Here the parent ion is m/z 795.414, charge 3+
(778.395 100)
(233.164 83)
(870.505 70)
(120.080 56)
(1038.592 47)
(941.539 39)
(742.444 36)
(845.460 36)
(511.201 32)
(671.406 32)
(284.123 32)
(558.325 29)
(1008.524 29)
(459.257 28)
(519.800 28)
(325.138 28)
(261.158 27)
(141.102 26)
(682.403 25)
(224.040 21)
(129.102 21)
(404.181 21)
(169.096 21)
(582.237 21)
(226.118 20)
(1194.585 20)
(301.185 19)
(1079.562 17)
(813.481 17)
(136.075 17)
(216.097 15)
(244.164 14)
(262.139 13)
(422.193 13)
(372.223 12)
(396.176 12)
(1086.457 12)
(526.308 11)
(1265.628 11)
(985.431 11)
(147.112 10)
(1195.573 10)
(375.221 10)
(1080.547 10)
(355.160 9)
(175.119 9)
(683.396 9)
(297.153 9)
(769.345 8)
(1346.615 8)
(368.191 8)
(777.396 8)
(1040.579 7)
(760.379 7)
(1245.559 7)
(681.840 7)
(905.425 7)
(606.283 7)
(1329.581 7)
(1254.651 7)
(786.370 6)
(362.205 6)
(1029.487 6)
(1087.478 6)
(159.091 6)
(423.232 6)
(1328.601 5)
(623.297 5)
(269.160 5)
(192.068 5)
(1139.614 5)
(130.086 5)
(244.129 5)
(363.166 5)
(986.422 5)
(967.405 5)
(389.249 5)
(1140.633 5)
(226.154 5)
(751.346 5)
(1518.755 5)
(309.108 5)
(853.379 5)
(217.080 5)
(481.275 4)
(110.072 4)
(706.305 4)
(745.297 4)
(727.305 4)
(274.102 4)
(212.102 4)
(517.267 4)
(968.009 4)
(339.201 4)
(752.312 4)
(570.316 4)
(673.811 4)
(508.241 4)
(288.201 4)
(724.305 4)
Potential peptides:
- FITNFDKYTDTPAGAALVSAGPK (prob. 0.90)
Modified residues: none | Matched intensity: 54% | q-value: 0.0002 | Measured neutral mass: 2383.220 Da | Order not fixed by the main ion series: F1-I2, N4-K7
Annotation: imm. F at 120.080; y1-H2O+ at 129.102; y1-NH3+ at 130.086; imm. Y at 136.075; internal PA-CO at 141.102; y1+ at 147.112; internal PA at 169.096; internal TN at 216.097; internal TD at 217.080; internal PAG at 226.118; y2-H2O+ at 226.154; a2+ at 233.164; internal DK at 244.129; y2+ at 244.164; b2+ at 261.158; internal PAGA at 297.153; y3+ at 301.185; b3+ at 362.205; internal TNF at 363.166; internal PAGAA at 368.191; y4+ at 372.223; y5+ at 459.257; internal PAGAAL at 481.275; internal DKYT at 508.241; y12++ at 519.800; y6+ at 558.325; y13++ at 570.316; b5-NH3+ at 606.283; b10++ at 623.297; y7+ at 671.406; b11++ at 673.811; y8+ at 742.444; b14++ at 786.370; y9+ at 813.481; y10+ at 870.505; b17-NH3++ at 905.425; y11+ at 941.539; b8+ at 1029.487; y12+ at 1038.592; b10+ at 1245.559; y14+ at 1254.651; b11-H2O+ at 1328.601; b11-NH3+ at 1329.581; b11+ at 1346.615; y16+ at 1518.755

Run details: Enzymatic digestion was performed using trypsin. Instrument = Q Exactive HF.